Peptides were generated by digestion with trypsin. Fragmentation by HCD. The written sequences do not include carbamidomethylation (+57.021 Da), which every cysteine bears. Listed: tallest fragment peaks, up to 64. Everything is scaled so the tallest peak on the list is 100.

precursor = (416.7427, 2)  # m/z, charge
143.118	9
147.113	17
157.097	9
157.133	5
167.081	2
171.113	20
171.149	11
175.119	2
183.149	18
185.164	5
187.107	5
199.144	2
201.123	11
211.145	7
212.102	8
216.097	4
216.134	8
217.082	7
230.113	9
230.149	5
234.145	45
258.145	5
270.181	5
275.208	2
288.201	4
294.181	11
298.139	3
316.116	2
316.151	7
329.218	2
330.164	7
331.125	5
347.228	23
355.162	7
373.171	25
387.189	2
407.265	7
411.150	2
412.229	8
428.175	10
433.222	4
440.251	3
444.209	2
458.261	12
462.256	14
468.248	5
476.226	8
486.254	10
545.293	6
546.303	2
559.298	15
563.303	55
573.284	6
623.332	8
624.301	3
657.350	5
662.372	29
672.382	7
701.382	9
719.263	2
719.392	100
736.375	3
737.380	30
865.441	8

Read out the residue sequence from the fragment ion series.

Given a precursor m/z of 416.7427 and a charge of 2+, the neutral mass equals 831.471 Da.

Take water plus a proton (19.018) as the start and read the y series from the C-terminus:
y1 147.113: +128.095 = K
y2 234.145: +87.032 = S
y3 347.228: +113.083 = L/I
y4 462.256: +115.028 = D
y5 563.303: +101.047 = T
y6 662.372: +99.069 = V
y7 719.392: +57.020 = G
Subtracting the last y ion from MH+: 113.09 = L/I

b series, read from the N-terminus, beginning at a proton (1.007):
b2 171.113: +170.106 = possibly A + V, or G + L/I (order not shown)
b3 270.181: +99.068 = V
b5 486.254: +216.073 = possibly D + T, or E + S (order not shown)
From the end of the b ladder to the whole peptide (MH+, less water): 328.21 = a stretch of undetermined residues

The spectrum is assigned to LGVTDISK, calculated mass 831.470 Da. The masses do not tell L from I, so that choice is not read from the ladders.

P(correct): 99%
Peak annotations:
143.118,a2
147.113,y1
157.097,int GV
171.113,b2
201.123,int VT
216.134,y2-H2O
217.082,int TD
234.145,y2
258.145,int GVT
270.181,b3
298.139,int VTD-H2O
316.151,int VTD
329.218,y3-H2O
330.164,int TDI
347.228,y3
373.171,int GVTD
458.261,a5
462.256,y4
468.248,b5-H2O
486.254,b5
545.293,y5-H2O
563.303,y5
662.372,y6
701.382,y7-H2O
719.392,y7